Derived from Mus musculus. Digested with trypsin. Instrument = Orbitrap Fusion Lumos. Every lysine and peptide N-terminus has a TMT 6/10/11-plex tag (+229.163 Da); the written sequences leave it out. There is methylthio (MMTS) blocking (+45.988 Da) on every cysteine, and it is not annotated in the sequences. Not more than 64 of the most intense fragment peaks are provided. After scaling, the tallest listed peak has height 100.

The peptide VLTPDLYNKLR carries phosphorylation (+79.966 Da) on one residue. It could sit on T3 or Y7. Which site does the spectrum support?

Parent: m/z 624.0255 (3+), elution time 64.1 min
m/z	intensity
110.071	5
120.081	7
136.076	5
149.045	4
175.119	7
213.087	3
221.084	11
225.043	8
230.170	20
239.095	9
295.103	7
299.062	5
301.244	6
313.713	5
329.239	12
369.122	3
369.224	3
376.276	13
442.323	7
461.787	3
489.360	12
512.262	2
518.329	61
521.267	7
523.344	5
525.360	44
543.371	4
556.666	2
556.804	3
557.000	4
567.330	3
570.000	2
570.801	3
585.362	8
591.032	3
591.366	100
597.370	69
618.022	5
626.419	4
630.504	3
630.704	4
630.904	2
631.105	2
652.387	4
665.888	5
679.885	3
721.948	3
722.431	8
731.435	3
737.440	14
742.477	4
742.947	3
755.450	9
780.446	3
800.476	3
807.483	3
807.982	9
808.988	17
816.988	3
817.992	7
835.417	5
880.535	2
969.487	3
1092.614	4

Site: T3. Peptide: VLT(+79.97)PDLYNKLR. There is a fit between y5++ at 461.787, y6++ at 518.329 and b5 at 835.417 and T3, and none between y5++ at 461.787, y6++ at 518.329 and b5 at 835.417 and Y7.

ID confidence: confident
Annotation: imm. Y (136.076), y1 (175.119), int PD (213.087), intact tag (230.170), int LT(+79.97) (295.103), a1 (301.244), b1 (329.239), b2 (442.323), y5++ (461.787), y6++ (518.329), b3-H3PO4 (525.360), y7-NH3++ (567.330), p-H3PO4+++ (591.366), p-H2O+++ (618.022), y9-H3PO4++ (665.888), y10-H3PO4++ (722.431), b5-H3PO4 (737.440), y4-NH3 (742.477), b9-H3PO4++ (742.947), b5 (835.417)